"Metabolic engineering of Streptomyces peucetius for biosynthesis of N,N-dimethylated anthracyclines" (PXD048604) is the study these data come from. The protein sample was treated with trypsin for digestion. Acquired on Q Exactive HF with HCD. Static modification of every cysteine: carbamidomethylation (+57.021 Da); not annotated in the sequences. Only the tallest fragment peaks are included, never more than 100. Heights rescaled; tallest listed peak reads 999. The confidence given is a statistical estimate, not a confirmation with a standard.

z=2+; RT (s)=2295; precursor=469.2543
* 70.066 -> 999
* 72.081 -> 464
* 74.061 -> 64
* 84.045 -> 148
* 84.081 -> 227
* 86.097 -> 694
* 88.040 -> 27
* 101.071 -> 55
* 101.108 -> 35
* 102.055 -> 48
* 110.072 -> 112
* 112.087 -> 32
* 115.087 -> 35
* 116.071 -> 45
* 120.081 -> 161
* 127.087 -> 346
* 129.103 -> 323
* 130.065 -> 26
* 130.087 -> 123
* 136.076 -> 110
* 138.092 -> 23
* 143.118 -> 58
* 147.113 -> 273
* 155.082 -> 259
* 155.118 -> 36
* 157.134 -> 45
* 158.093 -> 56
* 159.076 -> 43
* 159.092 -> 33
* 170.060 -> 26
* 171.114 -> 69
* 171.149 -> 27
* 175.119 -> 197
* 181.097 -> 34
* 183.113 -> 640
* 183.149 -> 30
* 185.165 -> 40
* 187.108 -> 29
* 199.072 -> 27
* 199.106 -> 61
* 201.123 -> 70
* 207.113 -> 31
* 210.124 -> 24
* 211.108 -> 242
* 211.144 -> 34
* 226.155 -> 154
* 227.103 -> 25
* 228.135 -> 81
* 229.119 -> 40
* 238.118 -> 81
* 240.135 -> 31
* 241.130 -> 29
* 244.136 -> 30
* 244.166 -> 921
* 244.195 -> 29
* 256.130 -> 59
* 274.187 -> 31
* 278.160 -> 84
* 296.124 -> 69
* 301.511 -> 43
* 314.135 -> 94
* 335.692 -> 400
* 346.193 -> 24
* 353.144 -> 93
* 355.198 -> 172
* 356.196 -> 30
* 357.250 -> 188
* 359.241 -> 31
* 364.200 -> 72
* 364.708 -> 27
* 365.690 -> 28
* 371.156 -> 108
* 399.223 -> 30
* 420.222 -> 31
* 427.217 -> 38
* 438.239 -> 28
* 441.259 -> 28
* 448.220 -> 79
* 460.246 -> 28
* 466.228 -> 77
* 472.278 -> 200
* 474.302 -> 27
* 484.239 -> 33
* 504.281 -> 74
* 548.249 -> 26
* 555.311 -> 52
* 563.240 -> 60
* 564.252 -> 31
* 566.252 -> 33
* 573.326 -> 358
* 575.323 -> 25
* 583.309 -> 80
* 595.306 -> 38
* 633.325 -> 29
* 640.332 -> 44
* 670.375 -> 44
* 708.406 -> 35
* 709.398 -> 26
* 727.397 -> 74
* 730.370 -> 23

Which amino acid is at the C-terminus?
K = lysine.

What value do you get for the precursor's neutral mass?
936.494 Da, which is the difference m/z − 1.00728 multiplied by 2.

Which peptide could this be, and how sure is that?
[Gln->pyro-Glu]-QVGPTDLPK (prob. 99%)

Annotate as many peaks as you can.
ion	m/z
imm(P)	70.066
y2	244.166
imm(L/I)	86.097
a2	183.113
imm(V)	72.081
y6^2	335.692
y5	573.326
internal GP-28	127.087
y1-18	129.103
y1	147.113
internal GP	155.082
b2	211.108
imm(K-17)	84.081
y4	472.278
y3	357.250
y7-18^2	355.198
y2-18	226.155
a1	84.045
y1-17	130.087
internal GPTD	371.156
internal PTD	314.135
y5-18^2	278.160
internal GPT-18	238.118
b5-18	448.220
b5	466.228
y7	727.397
y7^2	364.200
internal DL-28	201.123
internal PT-28	171.114
internal PTD-18	296.124
imm(T)	74.061
internal PT	199.106
internal GPT	256.130
imm(Q)	101.071
y5-18	555.311
y6	670.375
internal DL	229.119
internal PTDL	427.217
imm(K)	101.108
internal PT-18	181.097
internal LP	211.144
a3	240.135
internal LP-28	183.149
precursor-18^2	460.246
imm(D)	88.040